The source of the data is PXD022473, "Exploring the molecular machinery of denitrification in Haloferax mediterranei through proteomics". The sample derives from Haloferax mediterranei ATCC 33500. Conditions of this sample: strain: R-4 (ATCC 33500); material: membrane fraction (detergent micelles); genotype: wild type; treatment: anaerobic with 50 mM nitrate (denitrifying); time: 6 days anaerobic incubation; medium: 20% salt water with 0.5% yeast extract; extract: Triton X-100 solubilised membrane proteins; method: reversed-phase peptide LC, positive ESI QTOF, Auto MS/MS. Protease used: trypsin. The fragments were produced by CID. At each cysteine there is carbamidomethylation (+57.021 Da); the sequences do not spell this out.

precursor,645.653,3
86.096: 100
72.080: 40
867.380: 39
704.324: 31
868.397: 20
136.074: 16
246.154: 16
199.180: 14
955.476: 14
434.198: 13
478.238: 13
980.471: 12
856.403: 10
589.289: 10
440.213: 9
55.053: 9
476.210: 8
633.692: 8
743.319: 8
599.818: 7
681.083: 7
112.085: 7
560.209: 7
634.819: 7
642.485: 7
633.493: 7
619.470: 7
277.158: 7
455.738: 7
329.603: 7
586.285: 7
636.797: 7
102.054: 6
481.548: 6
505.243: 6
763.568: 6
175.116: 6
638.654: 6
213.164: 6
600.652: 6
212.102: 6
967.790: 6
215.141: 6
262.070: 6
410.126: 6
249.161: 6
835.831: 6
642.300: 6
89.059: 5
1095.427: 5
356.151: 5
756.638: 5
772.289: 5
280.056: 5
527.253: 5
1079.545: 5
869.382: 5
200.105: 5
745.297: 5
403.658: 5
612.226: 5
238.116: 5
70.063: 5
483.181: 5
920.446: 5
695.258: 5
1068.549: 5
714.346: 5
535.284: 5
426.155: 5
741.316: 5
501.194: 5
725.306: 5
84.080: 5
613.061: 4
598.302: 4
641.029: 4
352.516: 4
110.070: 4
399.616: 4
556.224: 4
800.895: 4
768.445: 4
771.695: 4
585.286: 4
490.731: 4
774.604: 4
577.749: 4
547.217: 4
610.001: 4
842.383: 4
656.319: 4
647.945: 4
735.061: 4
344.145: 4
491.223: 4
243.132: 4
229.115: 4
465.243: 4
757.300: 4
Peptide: IEAGADADLVLYDLDDAR (very high)
Share of listed intensity explained: 45%
Cleavages seen: 10 of 17
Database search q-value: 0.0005
Protein's organism: Haloferax mediterranei
Matched peaks:
ion	m/z
y1 +R	175.116
y2 +A	246.154
y4 +DD	476.210
y5 +L	589.289
y6 +D	704.324
y7 +Y	867.380
y7^2	434.198
y8 +L	980.471
y8^2	490.731
y9 +V	1079.545
b2 +IE	243.132
b8	743.319
b9 +L	856.403
b10 +V	955.476
b11 +L	1068.549
y6-17^2	344.145
b8-18	725.306
a2	215.141
Imm-V	72.080
Imm-L/I	86.096
Imm-E	102.054
Imm-Y	136.074